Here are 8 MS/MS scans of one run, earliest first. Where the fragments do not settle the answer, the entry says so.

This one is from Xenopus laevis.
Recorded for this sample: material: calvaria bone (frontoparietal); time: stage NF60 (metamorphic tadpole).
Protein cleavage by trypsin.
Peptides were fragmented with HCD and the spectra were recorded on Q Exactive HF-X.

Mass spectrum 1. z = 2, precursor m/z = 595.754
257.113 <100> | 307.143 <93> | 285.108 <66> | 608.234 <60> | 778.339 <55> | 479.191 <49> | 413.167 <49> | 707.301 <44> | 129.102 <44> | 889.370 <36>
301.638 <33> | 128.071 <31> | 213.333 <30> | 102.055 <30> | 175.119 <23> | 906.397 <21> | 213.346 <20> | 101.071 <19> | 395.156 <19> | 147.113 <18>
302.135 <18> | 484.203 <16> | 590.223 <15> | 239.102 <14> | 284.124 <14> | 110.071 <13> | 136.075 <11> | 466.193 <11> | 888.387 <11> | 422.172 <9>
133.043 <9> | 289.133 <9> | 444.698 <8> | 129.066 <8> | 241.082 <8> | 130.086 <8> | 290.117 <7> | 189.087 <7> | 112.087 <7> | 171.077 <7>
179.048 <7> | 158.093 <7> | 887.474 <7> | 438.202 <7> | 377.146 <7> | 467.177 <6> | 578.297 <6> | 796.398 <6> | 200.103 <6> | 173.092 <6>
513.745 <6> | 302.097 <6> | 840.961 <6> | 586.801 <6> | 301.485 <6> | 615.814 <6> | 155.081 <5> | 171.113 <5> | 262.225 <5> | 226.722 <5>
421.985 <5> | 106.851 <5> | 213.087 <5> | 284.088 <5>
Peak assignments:
  147.11 y1
  307.14 y2
  422.17 y3
  479.19 y4
  608.23 y5
  707.30 y6
  778.34 y7
  906.40 y8
  285.11 b2
  413.17 b3
  484.20 b4
  129.10 y1-H2O
  130.09 y1-NH3
  289.13 y2-H2O
  290.12 y2-NH3
  590.22 y5-H2O
  888.39 y8-H2O
  889.37 y8-NH3
  444.70 y8-H2O^2+
  395.16 b3-H2O
  466.19 b4-H2O
  467.18 b4-NH3
  128.07 a1
  257.11 a2
  171.11 AV internal
  200.10 QA internal
  284.09 EGD-H2O internal
  302.10 EGD internal
  101.07 immonium Q
  102.06 immonium E
  133.04 immonium C(cam)
ID: [+26.0157]-EEQAVEGDC[+57.0215]K
Match confidence: strong
Neutral mass: 1189.493 Da

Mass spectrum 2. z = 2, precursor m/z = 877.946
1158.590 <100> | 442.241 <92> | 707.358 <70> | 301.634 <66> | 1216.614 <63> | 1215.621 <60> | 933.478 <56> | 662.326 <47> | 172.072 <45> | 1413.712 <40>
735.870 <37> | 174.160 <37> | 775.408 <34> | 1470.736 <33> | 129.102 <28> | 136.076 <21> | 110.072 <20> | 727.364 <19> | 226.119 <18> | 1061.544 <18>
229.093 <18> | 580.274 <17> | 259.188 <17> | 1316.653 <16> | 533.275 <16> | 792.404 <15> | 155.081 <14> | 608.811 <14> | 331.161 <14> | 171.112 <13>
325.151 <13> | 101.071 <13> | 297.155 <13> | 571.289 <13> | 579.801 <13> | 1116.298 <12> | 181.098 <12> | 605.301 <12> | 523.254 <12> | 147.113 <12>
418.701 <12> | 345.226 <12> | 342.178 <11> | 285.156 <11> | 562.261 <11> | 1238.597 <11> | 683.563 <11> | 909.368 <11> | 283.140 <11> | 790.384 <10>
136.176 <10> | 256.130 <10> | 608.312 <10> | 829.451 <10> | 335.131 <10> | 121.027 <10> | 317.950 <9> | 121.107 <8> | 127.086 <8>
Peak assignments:
  442.24 y4
  605.30 y5
  662.33 y6
  775.41 y7
  933.48 y9
  1061.54 y10
  1158.59 y11
  579.80 y11^2+
  1215.62 y12
  608.31 y12^2+
  1316.65 y13
  1413.71 y14
  707.36 y14^2+
  1470.74 y15
  735.87 y15^2+
  792.40 y16^2+
  172.07 b2
  285.16 b3
  342.18 b4
  571.29 y11-NH3^2+
  727.36 y15-NH3^2+
  325.15 b4-NH3
  523.25 b6-NH3
  580.27 b7-NH3
  127.09 GP-CO internal
  155.08 GP internal
  171.11 LG internal
  226.12 PQ internal
  256.13 GPT internal
  283.14 GPQ internal
  101.07 immonium Q
  136.08 immonium Y
  608.81 y12^2+ iso1
  1216.61 y12 iso1
ID: GNLGPTGPQGTLGYP[+15.9949]GPR
Match confidence: moderate
Neutral mass: 1753.877 Da

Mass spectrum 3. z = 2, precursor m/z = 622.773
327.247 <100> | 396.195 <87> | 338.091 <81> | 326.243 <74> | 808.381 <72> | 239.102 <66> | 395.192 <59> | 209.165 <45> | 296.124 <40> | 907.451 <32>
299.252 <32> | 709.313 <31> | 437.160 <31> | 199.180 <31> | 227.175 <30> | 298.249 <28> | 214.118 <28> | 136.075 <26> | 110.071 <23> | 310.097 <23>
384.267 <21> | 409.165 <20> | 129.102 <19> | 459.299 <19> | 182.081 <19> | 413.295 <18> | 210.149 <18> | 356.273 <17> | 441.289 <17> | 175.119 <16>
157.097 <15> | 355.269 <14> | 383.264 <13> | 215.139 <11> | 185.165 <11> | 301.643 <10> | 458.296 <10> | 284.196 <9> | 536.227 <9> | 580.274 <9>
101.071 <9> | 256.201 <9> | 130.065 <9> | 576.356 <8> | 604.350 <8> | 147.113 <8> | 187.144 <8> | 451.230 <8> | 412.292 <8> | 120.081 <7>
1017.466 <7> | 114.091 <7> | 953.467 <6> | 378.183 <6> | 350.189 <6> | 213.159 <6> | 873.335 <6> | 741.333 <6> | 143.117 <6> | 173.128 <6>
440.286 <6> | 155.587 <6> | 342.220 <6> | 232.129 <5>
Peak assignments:
  175.12 y1
  451.23 y3
  580.27 y4
  709.31 y5
  808.38 y6
  907.45 y7
  338.09 b3
  437.16 b4
  536.23 b5
  310.10 a3
  409.17 a4
  110.07 immonium H
  120.08 immonium F
ID: C[+39.9949]GHVVEEFER
Match confidence: moderate
Neutral mass: 1243.531 Da

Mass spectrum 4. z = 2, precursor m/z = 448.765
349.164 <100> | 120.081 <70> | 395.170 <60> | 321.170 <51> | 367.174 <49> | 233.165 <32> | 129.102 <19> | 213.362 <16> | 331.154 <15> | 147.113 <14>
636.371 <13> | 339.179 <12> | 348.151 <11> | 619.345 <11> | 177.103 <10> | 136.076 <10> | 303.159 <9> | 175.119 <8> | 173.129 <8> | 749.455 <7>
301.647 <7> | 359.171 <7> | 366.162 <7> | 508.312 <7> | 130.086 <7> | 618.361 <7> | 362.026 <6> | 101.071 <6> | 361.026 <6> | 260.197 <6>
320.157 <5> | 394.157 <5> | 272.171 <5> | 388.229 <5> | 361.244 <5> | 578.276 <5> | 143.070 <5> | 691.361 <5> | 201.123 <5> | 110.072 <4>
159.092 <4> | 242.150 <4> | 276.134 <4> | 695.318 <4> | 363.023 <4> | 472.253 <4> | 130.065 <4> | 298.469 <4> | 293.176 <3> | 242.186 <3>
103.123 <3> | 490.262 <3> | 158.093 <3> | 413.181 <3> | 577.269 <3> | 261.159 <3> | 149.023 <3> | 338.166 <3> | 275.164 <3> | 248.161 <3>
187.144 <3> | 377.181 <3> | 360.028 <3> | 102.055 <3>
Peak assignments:
  147.11 y1
  260.20 y2
  361.24 y3
  508.31 y4
  636.37 y5
  749.46 y6
  261.16 b2
  129.10 y1-H2O
  130.09 y1-NH3
  242.19 y2-H2O
  618.36 y5-H2O
  619.35 y5-NH3
  233.17 a2
  359.17 QFT-H2O internal
  377.18 QFT internal
  490.26 IQFT internal
  101.07 immonium Q
  120.08 immonium F
ID: FIQFTIK
Match confidence: strong
Neutral mass: 895.515 Da; Termini: one end was not made by the enzyme

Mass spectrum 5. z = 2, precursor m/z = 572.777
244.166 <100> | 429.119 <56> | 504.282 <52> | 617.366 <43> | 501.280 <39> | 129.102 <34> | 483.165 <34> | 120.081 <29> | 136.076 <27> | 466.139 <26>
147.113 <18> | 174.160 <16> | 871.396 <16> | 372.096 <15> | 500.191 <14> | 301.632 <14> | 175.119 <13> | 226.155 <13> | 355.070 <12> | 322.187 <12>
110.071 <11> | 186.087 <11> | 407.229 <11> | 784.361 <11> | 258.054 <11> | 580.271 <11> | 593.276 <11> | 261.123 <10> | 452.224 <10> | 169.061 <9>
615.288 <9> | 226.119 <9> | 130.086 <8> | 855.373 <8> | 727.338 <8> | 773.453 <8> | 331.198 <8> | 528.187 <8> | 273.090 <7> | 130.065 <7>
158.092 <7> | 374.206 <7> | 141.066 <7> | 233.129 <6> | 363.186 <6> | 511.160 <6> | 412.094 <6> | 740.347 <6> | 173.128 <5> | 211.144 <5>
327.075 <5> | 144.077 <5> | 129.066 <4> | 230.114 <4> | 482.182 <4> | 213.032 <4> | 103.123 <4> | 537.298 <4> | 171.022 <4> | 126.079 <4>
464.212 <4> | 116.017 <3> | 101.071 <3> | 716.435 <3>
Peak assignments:
  147.11 y1
  244.17 y2
  407.23 y3
  504.28 y4
  617.37 y5
  716.44 y6
  773.45 y7
  258.05 b2
  372.10 b3
  429.12 b4
  528.19 b5
  129.10 y1-H2O
  130.09 y1-NH3
  226.16 y2-H2O
  355.07 b3-NH3
  412.09 b4-NH3
  511.16 b5-NH3
  500.19 a5
  211.14 IP internal
  233.13 PY-CO internal
  261.12 PY internal
  374.21 IPY internal
  136.08 immonium Y
ID: C[+57.0215]N[-17.0265]NGVIPYPK
Match confidence: weak
Other contenders: C[+57.0215]NN[-17.0265]GVIPYPK (very weak)
Too few site-determining ions to place the modification firmly.
Neutral mass: 1143.539 Da

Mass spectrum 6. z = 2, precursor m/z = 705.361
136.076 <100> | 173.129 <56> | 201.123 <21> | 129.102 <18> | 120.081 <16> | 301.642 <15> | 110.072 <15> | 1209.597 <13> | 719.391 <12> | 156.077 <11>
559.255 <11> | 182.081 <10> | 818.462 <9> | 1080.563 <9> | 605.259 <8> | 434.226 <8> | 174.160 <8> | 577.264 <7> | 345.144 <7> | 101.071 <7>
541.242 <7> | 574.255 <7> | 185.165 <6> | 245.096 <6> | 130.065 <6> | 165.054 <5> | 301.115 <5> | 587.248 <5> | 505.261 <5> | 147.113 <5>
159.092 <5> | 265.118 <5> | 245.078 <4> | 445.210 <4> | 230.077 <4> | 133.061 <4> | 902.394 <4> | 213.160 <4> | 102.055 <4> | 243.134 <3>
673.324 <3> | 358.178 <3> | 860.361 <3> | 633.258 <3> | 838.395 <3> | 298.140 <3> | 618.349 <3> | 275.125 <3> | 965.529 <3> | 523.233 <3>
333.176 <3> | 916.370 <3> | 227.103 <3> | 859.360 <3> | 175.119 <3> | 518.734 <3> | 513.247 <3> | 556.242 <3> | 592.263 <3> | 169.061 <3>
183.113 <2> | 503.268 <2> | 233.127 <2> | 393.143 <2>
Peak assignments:
  147.11 y1
  333.18 y3
  434.23 y4
  505.26 y5
  618.35 y6
  719.39 y7
  818.46 y8
  965.53 y9
  1080.56 y10
  1209.60 y11
  201.12 b2
  592.26 b5
  129.10 y1-H2O
  183.11 b2-H2O
  574.26 b5-H2O
  673.32 b6-H2O
  173.13 a2
  102.06 immonium E
  120.08 immonium F
ID: TVEN[+0.9840]FVTLATGEK
Match confidence: very strong
Neutral mass: 1408.707 Da

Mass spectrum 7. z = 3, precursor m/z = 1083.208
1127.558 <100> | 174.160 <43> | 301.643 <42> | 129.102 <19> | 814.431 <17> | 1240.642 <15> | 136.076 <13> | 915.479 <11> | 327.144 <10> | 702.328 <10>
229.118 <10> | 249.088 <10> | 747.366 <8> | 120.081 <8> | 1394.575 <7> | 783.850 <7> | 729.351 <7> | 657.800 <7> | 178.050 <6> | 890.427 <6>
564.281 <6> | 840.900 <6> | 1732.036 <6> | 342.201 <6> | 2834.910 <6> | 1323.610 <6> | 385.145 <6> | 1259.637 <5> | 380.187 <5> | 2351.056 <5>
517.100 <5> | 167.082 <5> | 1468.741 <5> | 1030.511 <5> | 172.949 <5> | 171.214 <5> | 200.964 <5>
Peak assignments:
  814.43 y8
  915.48 y9
  1030.51 y10
  1127.56 y11
  564.28 y11^2+
  1240.64 y12
  1468.74 y14
  747.37 b6
  702.33 b13^2+
  783.85 b14^2+
  129.10 y1-H2O
  729.35 b6-H2O
  657.80 b12-H2O^2+
  229.12 VE internal
  342.20 IVE internal
  120.08 immonium F
  136.08 immonium Y
ID: EQVKDFPENTSGAYIVEVLPDTPAEEAGLK as its M+1 isotope
Match confidence: strong
Neutral mass: 3246.602 Da (M+1 peak)

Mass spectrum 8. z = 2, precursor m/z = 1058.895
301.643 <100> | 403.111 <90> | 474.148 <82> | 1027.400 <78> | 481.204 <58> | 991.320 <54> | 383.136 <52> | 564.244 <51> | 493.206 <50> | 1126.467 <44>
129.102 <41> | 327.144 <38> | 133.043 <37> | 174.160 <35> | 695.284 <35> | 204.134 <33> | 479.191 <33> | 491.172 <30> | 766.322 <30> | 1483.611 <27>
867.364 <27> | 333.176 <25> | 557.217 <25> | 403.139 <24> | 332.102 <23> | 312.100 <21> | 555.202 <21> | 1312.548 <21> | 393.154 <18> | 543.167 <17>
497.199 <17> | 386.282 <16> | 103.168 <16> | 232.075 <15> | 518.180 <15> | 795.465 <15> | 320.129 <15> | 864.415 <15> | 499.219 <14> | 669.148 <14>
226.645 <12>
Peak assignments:
  204.13 y2
  333.18 y3
  493.21 y4
  564.24 y5
  695.28 y6
  766.32 y7
  867.36 y8
  1027.40 y9
  1126.47 y10
  1312.55 y11
  1483.61 y13
  403.11 b3
  474.15 b4
  991.32 b8
  129.10 y1-H2O
  232.08 C[+57.0215]A internal
  332.10 C[+57.0215]GN internal
  403.14 AC[+57.0215]GN internal
  491.17 VC[+57.0215]AC[+57.0215] internal
  518.18 C[+57.0215]GNW internal
  133.04 immonium C(cam)
ID: C[+39.9949]VC[+57.0215]AC[+57.0215]GNWVC[+57.0215]TAMAC[+57.0215]EGK
Match confidence: moderate
Neutral mass: 2115.775 Da